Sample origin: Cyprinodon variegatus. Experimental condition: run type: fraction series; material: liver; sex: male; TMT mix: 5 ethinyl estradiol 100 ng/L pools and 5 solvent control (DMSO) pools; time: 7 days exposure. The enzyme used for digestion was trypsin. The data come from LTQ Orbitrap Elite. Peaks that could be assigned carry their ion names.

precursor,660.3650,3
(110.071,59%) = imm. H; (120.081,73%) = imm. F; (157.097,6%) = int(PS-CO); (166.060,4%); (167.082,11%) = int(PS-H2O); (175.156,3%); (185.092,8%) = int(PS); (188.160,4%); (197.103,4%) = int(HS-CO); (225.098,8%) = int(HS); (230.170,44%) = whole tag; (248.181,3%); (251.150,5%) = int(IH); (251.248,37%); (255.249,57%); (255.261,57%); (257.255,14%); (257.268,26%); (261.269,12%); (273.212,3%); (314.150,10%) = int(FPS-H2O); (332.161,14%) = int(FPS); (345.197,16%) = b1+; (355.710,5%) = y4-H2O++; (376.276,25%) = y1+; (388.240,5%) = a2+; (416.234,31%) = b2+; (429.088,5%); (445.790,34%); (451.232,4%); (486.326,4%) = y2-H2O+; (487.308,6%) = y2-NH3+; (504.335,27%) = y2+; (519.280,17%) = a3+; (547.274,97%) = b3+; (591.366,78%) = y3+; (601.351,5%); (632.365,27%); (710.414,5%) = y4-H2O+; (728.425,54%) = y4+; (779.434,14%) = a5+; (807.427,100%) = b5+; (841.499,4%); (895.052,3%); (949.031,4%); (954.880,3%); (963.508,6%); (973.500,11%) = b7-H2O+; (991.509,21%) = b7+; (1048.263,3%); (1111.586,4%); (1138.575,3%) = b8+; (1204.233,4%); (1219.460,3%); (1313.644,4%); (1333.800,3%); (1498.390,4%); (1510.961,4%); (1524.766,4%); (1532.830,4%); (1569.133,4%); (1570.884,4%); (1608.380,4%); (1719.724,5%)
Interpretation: (+229.16)-DAMLFPSFIHSQK(+229.16)
Match confidence: secure, 99%
Other contenders: none
Modifications: a TMT 6/10/11-plex tag on the N-terminus and a TMT 6/10/11-plex tag on K13; Precursor mass error: -1.0 ppm; Bond coverage: 10 of 12; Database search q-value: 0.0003; From protein: Catalase (A0A3Q2EEA2); Position in protein: 157-169; Species: Cyprinodon variegatus; Stretches of unproven order: L4-F5, P6-S7